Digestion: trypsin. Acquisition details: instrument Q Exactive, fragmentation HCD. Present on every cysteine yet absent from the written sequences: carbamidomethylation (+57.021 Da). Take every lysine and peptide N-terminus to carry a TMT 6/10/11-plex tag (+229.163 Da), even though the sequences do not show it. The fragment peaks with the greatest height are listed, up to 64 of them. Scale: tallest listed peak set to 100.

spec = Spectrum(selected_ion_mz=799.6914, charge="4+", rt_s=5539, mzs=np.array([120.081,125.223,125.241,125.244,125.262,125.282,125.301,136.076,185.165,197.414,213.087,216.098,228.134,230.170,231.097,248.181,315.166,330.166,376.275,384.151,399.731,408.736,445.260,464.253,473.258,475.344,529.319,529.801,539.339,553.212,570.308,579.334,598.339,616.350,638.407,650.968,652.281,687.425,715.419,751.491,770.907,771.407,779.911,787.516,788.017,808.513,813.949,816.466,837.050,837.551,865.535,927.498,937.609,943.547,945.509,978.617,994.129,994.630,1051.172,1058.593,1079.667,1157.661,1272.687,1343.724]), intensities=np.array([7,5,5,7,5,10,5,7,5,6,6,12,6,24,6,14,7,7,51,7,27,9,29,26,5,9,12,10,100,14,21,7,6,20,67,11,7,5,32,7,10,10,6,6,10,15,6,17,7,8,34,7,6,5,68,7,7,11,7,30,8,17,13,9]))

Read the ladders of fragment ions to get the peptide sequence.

The precursor ion at m/z 799.6914 carries charge 4+, so its neutral mass is 3194.736 Da.

y ladder from the C-terminus, baseline water + proton = 19.018:
y1 376.275: +357.257 = K(+229.16)
y2 539.339: +163.064 = Y
y3 638.407: +99.068 = V
y4 751.491: +113.084 = L/I
y5 808.513: +57.022 = G
y6 865.535: +57.022 = G
y7 978.617: +113.082 = L/I
y8 1079.667: +101.050 = T
How far from the last y ion to MH+? 2116.08 = a gap (residues unknown)

b ions in order from the N-terminus, measured from a proton (1.007):
b 529.319: +528.312 = a gap that fits L/I + W, after taking off the terminal +229.16 (order open)
b 616.350: +87.031 = S
b 715.419: +99.069 = V
b 816.466: +101.047 = T
b 945.509: +129.043 = E
b 1058.593: +113.084 = L/I
b 1157.661: +99.068 = V
b 1272.687: +115.026 = D
b 1343.724: +71.037 = A

From b 1343.724, y 1079.667 and the neutral mass: 773.36 = a gap (residues unknown)

Result: <528.312>SVTELVDA<773.36>TLGGLVYK, incomplete where a mass is shown. Mass does not tell L from I, so L stands for either.

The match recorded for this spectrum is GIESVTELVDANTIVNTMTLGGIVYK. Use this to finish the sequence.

Gap 528.312 -> [+229.1629]-GIE (528.311)
Gap 773.36 -> NTIVNTM (773.374)
Peptide mass: 3194.751 Da (calculated).

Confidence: 0.99
Interpreted peaks: y1 (376.275), y2 (539.339), y3 (638.407), y4 (751.491), y5 (808.513), y6 (865.535), y7 (978.617), y8 (1079.667), b3 (529.319), b4 (616.350), b5 (715.419), b6 (816.466), b7 (945.509), b8 (1058.593), b9 (1157.661), b10 (1272.687), b11 (1343.724), b4-H2O (598.339), b7-H2O (927.498), a5 (687.425), internal-TE-H2O (213.087), internal-NT (216.098), internal-LGG (228.134), internal-TE (231.097), internal-VNT (315.166), internal-IES (330.166), imm(Y) (136.076), cleaved tag (230.170)